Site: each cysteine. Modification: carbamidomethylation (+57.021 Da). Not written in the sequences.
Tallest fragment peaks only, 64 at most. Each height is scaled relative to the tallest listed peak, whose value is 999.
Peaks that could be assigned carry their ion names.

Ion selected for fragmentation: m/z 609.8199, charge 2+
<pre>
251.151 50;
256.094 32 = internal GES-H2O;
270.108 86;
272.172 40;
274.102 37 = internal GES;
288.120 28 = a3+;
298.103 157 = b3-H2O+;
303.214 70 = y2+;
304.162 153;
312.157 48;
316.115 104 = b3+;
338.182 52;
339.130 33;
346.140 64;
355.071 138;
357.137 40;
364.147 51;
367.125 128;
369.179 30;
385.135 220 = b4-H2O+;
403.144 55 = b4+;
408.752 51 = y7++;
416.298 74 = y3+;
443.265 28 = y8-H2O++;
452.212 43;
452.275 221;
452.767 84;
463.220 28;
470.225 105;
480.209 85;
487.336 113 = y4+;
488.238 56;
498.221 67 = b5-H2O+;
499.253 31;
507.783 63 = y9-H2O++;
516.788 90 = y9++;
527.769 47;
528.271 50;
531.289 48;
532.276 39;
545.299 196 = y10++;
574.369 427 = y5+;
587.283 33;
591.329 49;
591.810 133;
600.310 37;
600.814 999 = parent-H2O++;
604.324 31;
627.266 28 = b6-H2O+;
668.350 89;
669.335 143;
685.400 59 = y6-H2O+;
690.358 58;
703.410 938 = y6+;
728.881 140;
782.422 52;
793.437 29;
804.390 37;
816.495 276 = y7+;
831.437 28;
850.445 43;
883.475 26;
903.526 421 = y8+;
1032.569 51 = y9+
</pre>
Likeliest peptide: EGESIESALKR
Confidence: 0.99
PTMs: none; Elemental formula: C50H87N15O20; Calculated mass: 1217.6252 Da; Precursor error: +0.1 ppm; Matched intensity: 63%; Cleavages seen: 9 of 10; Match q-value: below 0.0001; From protein: Small ribosomal subunit protein bS21 (rpsU, Q1D1W9); Measured neutral mass: 1217.625 Da; Residues the ladder does not order: K10-R11

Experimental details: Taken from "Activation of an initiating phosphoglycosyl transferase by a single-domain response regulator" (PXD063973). Biological source: Myxococcus xanthus DK 1622. Recorded for this sample: strain: DK1622 background; material: cells. The digesting enzyme was trypsin. Measured on Orbitrap Exploris 480 (HCD).